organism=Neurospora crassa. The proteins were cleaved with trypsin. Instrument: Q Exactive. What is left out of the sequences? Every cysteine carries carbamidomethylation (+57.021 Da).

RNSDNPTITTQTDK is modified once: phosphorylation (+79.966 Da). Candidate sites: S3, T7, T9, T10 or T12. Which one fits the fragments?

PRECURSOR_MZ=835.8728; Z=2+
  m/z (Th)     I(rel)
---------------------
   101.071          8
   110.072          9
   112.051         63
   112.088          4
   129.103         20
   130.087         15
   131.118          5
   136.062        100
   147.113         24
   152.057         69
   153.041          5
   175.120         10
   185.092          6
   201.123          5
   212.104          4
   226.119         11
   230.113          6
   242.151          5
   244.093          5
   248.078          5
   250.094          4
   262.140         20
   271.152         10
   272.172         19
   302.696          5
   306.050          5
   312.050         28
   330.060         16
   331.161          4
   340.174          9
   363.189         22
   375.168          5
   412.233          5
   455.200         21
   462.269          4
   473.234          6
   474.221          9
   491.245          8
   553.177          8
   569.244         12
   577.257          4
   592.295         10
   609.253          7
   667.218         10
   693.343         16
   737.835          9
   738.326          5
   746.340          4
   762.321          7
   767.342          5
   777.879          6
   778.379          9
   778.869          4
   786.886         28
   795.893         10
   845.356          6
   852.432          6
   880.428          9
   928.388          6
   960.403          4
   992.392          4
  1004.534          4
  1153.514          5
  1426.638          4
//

S3 bears the modification, and the peptide is RNS[Phospho]DNPTITTQTDK. It is S3, and not T7, that fits b4 at 553.177, b5 at 667.218 and y9 at 1004.534. The ions b4 at 553.177, b5 at 667.218 and y6 at 693.343 fit S3 and not T9. The assignment to S3 agrees with y5 at 592.295, b5 at 667.218 and y6 at 693.343, while the assignment to T10 does not.

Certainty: very high, 99%
Fragment matches:
- 101.07: Imm-Q
- 112.09: Imm-R-NH3
- 129.10: y1-H2O
- 130.09: y1-NH3
- 147.11: y1
- 262.14: y2
- 271.15: b2
- 331.16: internal TTQ
- 340.17: b3-H3PO4
- 363.19: y3
- 455.20: b4-H3PO4
- 473.23: y4-H2O
- 474.22: y4-NH3
- 491.25: y4
- 553.18: b4
- 569.24: b5-H3PO4
- 592.30: y5
- 667.22: b5
- 693.34: y6
- 767.34: b7-H3PO4
- 786.89: precursor-H3PO4++
- 880.43: b8-H3PO4
- 960.40: b8-H2O
- 1004.53: y9